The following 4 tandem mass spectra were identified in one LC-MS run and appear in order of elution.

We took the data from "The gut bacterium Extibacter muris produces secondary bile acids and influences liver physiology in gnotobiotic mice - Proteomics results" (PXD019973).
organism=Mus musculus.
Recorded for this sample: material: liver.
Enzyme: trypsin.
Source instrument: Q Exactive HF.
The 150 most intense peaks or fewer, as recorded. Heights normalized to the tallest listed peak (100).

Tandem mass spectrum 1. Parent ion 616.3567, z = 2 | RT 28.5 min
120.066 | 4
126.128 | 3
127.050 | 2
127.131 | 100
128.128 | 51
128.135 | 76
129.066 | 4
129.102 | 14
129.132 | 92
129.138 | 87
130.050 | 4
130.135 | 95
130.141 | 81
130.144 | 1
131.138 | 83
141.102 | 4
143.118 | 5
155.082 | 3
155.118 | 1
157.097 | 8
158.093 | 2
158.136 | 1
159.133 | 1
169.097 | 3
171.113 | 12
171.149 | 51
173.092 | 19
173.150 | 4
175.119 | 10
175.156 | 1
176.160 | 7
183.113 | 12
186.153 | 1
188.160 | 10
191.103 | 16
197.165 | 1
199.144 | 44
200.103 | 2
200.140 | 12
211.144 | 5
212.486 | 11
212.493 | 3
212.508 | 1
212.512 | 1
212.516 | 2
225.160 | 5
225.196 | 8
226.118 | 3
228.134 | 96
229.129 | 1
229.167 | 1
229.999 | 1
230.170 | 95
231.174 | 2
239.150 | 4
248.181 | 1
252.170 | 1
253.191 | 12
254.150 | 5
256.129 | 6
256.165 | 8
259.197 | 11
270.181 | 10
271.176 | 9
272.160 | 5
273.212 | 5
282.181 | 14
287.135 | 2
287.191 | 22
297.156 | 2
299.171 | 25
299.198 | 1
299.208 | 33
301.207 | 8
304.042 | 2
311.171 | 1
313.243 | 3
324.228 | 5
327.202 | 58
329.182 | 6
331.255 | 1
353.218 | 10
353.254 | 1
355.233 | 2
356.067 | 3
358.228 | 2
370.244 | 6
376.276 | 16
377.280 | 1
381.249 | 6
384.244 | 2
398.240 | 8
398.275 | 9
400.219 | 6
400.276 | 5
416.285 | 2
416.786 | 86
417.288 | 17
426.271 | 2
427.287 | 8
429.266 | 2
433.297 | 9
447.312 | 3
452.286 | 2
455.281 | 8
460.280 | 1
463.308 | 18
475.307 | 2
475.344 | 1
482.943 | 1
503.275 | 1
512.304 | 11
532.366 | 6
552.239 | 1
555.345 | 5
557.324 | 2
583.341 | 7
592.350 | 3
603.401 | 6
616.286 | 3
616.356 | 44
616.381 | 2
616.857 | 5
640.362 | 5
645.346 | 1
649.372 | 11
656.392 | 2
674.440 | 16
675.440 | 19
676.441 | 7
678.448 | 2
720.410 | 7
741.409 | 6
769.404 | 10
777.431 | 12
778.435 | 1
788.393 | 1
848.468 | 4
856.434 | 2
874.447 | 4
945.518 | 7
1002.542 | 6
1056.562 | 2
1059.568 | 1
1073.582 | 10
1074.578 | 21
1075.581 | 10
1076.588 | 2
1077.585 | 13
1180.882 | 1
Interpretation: (tmt)-GPAGAGESK(tmt)
Reliability: 0.90
Other possibilities: none
Error: +1.2 ppm; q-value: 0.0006; From protein: Transthyretin (Ttr, P07309); Protein's organism: Mus musculus
Fragment assignments: 126.128: tag reporter; 127.131: tag reporter; 128.128: tag reporter; 128.135: tag reporter; 129.132: tag reporter; 129.138: tag reporter; 130.135: tag reporter; 130.141: tag reporter; 130.144: tag reporter; 131.138: tag reporter; 230.170: whole tag; 231.174: whole tag M+1; 259.197: a1; 287.191: b1; 376.276: y1; 377.280: y1 M+1; 384.244: b2; 427.287: a3; 455.281: b3; 463.308: y2; 512.304: b4; 555.345: a5; 583.341: b5; 592.350: y3; 616.356: precursor^2+; 616.857: precursor^2+ M+1; 640.362: b6; 649.372: y4; 720.410: y5; 741.409: a7; 769.404: b7; 777.431: y6; 778.435: y6 M+1; 848.468: y7; 856.434: b8; 945.518: y8

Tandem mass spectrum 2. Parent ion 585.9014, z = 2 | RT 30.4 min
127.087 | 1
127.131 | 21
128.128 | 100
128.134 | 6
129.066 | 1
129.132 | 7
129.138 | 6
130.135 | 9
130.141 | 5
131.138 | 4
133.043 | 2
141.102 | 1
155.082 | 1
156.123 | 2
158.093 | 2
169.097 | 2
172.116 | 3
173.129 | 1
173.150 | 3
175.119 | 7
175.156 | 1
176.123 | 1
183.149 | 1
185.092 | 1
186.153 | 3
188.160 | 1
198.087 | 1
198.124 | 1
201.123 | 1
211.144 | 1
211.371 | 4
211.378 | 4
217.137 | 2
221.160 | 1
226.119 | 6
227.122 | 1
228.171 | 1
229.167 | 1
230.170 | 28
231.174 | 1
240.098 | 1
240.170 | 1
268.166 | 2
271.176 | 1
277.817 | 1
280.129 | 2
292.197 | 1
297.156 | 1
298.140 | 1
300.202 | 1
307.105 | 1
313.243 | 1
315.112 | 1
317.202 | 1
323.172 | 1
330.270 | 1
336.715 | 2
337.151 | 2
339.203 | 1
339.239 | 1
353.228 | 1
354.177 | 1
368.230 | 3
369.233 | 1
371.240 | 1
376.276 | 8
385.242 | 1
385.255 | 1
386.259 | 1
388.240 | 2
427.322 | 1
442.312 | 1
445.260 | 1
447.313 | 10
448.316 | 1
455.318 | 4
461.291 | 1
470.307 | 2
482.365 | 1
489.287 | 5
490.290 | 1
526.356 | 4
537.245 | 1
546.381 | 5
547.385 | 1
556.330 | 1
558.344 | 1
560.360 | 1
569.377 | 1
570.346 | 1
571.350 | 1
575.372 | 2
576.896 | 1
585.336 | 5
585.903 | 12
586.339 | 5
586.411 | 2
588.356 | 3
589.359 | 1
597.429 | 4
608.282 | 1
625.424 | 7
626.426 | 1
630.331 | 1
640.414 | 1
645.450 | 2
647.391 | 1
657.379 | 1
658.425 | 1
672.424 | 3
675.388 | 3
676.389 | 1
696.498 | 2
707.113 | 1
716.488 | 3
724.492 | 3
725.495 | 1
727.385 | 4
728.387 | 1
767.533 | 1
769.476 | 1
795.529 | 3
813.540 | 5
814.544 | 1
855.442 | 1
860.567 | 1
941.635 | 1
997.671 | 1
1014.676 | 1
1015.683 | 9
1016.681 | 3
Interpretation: K(tmt)PAVVAK(tmt)
Reliability: 0.90
Other possibilities: none
Error: -1.6 ppm; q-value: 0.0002
Fragment assignments: 127.131: tag reporter; 128.128: tag reporter; 128.134: tag reporter; 129.132: tag reporter; 129.138: tag reporter; 130.135: tag reporter; 130.141: tag reporter; 131.138: tag reporter; 230.170: whole tag; 231.174: whole tag M+1; 268.166: int. PAV; 330.270: a1; 376.276: y1; 427.322: a2; 447.313: y2; 448.316: y2 M+1; 455.318: b2; 526.356: b3; 546.381: y3; 547.385: y3 M+1; 576.896: precursor-18^2+; 585.903: precursor^2+; 597.429: a4; 625.424: b4; 626.426: b4 M+1; 645.450: y4; 696.498: a5; 716.488: y5; 724.492: b5; 725.495: b5 M+1; 767.533: a6; 795.529: b6; 813.540: y6; 814.544: y6 M+1

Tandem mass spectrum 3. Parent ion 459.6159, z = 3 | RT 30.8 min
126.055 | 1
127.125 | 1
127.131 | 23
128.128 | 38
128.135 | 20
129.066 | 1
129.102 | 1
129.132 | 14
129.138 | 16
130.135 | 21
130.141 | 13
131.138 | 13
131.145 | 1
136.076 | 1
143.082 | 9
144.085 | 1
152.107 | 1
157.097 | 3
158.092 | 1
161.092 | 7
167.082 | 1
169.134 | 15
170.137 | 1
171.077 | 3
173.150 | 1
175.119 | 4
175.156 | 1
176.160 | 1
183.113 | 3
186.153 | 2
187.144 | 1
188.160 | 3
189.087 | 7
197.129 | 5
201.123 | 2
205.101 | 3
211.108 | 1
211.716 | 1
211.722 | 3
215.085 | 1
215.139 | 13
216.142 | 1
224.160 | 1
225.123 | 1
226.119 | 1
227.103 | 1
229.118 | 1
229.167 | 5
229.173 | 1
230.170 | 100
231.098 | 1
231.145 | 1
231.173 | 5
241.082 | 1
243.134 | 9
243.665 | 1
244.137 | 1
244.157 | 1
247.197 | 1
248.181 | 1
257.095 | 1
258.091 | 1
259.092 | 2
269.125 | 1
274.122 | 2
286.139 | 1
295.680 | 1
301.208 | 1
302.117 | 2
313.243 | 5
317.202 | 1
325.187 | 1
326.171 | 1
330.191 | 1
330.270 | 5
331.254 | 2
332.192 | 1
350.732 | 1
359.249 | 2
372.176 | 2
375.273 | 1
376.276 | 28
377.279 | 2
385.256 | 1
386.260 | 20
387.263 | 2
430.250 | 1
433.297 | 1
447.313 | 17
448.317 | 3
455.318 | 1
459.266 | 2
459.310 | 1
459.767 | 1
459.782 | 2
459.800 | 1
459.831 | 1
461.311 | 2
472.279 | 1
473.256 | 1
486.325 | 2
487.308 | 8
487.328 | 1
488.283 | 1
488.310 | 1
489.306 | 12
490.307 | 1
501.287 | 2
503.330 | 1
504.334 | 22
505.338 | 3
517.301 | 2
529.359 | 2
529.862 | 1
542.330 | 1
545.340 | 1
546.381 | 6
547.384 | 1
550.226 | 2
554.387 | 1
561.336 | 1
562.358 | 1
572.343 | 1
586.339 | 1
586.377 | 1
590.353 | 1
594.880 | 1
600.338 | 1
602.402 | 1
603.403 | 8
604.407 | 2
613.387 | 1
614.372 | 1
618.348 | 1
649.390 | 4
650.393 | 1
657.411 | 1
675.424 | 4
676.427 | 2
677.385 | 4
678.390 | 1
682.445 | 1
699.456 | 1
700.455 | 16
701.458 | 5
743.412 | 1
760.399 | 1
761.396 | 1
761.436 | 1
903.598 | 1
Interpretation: STMK(tmt)PVQK(tmt)
Reliability: 0.99
Other possibilities: none
Error: -0.3 ppm; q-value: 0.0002; From protein: Endoplasmic reticulum chaperone BiP (Hspa5, P20029); Protein's organism: Mus musculus
Fragment assignments: 127.125: tag reporter; 127.131: tag reporter; 128.128: tag reporter; 128.135: tag reporter; 129.132: tag reporter; 129.138: tag reporter; 130.135: tag reporter; 130.141: tag reporter; 131.138: tag reporter; 131.145: tag reporter; 161.092: a2; 171.077: b2-18; 189.087: b2; 230.170: whole tag; 231.173: whole tag M+1; 244.157: y2-17^2+; 302.117: b3-18; 325.187: int. PVQ; 330.191: b4-18^2+; 350.732: y4^2+; 359.249: y1-17; 376.276: y1; 377.279: y1 M+1; 486.325: y2-18; 487.308: y2-17; 487.328: y2-18 M+1; 488.310: y2-17 M+1; 501.287: b7^2+; 504.334: y2; 505.338: y2 M+1; 529.359: y5^2+; 529.862: y5^2+ M+1; 554.387: int. K(tmt)PV; 572.343: int. TMK(tmt)-18; 586.377: y3-17; 590.353: int. TMK(tmt); 594.880: y6^2+; 603.403: y3; 604.407: y3 M+1; 649.390: a4; 650.393: a4 M+1; 677.385: b4; 678.390: b4 M+1; 682.445: y4-18; 700.455: y4; 701.458: y4 M+1

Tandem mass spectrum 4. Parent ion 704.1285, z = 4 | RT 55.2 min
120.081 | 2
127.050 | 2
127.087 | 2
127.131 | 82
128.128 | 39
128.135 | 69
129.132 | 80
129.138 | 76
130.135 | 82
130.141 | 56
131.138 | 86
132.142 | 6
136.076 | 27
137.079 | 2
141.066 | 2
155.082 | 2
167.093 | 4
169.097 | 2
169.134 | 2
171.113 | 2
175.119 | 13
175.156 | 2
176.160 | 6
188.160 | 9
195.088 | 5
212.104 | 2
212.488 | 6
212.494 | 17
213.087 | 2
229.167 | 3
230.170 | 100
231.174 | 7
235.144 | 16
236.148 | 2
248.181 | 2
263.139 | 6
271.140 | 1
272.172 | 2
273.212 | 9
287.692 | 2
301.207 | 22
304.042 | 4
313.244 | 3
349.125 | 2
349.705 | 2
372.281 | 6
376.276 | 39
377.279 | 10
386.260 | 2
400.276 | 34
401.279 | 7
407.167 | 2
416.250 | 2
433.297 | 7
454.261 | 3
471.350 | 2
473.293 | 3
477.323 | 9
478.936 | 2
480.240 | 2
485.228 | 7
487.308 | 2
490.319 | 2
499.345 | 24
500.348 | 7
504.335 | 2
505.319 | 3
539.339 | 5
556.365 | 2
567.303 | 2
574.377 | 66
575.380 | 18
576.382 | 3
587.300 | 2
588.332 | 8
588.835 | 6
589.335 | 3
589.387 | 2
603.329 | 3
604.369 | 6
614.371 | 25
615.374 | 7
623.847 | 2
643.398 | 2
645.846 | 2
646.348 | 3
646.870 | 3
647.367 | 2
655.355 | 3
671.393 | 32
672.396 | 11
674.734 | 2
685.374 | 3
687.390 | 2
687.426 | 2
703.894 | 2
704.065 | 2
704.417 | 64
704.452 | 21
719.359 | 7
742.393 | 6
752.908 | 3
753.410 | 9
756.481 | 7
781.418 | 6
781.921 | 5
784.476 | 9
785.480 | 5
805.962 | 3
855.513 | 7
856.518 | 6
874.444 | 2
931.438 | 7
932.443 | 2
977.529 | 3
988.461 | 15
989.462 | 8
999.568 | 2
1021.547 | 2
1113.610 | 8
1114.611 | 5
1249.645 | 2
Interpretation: (tmt)-AVVN(deam)GLASGNHGPDK(tmt)DMDPTK(tmt) selected as M+2
Reliability: 0.85
Other possibilities: none
From protein: Sorbin and SH3 domain-containing protein 1 (Sorbs1, Q62417); Protein's organism: Mus musculus
Fragment assignments: 127.087: int. GP-28; 127.131: tag reporter; 128.128: tag reporter; 128.135: tag reporter; 129.132: tag reporter; 129.138: tag reporter; 130.135: tag reporter; 130.141: tag reporter; 131.138: tag reporter; 132.142: tag reporter M+1; 155.082: int. GP; 167.093: int. HG-28; 171.113: int. GL; 195.088: int. HG; 213.087: int. PD; 230.170: whole tag; 231.174: whole tag M+1; 273.212: a1; 287.692: y3^2+; 301.207: b1; 372.281: a2; 376.276: y1; 377.279: y1 M+1; 400.276: b2; 401.279: b2 M+1; 407.167: int. HGPD; 471.350: a3; 473.293: int. DK(tmt); 477.323: y2; 499.345: b3; 500.348: b3 M+1; 556.365: y3-18; 574.377: y3; 575.380: y3 M+1; 576.382: y3 M+2; 614.371: b4; 615.374: b4 M+1; 643.398: a5; 646.870: y7^2+; 647.367: y7^2+ M+1; 671.393: b5; 672.396: b5 M+1; 685.374: int. PDK(tmt)D; 719.359: int. DK(tmt)DM; 752.908: y9^2+; 753.410: y9^2+ M+1; 756.481: a6; 781.418: y10^2+; 781.921: y10^2+ M+1; 784.476: b6; 785.480: b6 M+1; 855.513: b7; 856.518: b7 M+1; 931.438: int. PDK(tmt)DMD; 932.443: int. PDK(tmt)DMD M+1; 999.568: b9; 1113.610: b10; 1114.611: b10 M+1